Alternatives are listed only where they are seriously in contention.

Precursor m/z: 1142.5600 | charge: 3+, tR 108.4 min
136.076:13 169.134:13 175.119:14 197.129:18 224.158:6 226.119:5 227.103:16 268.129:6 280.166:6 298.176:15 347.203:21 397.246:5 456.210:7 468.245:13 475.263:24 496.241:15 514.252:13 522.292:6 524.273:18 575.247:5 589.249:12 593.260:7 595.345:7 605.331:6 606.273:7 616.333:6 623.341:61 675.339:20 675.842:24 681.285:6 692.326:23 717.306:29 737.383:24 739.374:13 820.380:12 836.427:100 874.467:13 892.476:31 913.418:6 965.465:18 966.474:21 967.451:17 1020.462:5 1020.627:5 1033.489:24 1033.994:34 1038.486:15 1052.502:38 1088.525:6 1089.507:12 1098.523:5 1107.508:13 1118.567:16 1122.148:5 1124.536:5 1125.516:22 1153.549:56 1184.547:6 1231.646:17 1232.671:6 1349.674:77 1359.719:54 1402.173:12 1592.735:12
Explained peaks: Imm-Y 136.076, int. PV-CO 169.134, y(1) 175.119, int. PV 197.129, int. QP 226.119, int. PE 227.103, int. VPT-H2O 280.166, int. VPT 298.176, y(3) 347.203, int. VVPT 397.246, int. PELQ 468.245, y(4) 475.263, int. PTAPE 496.241, int. PVTSE 514.252, int. PEPVV 522.292, b(5) 524.273, int. PSTSTD 589.249, a(6) 595.345, b(6)-H2O 605.331, b(6) 623.341, y(12) 2+ 675.339, y(12) 2+ 13C 675.842, y(6) 739.374, y(7) 836.427, b(9)-H2O 874.467, b(9) 892.476, y(8) 965.465, y(8) 13C 966.474, y(19) 2+ 1033.489, y(19) 2+ 13C 1033.994, y(9) 1052.502, b(11) 1118.567, y(10) 1153.549, y(12) 1349.674, b(13) 1359.719
Peptide call: TPEPVVPTAPELQPSTSTDQPVTSEPTYQATR selected as M+1
Probability correct: 60%
Other possibilities: TPEPVVPTAPELQ[Deamidated]PSTSTDQPVTSEPTYQATR (confidence 15%); TPEPVVPTAPELQPSTSTDQ[Deamidated]PVTSEPTYQATR (confidence 15%)

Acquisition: Sample: Homo sapiens. Experimental condition: strain: K562; material: nuclear fraction; extract: total protein; method: nanoLC-MS/MS Q Exactive Plus, data-dependent. Protease: trypsin. Note that fragmentation was by HCD.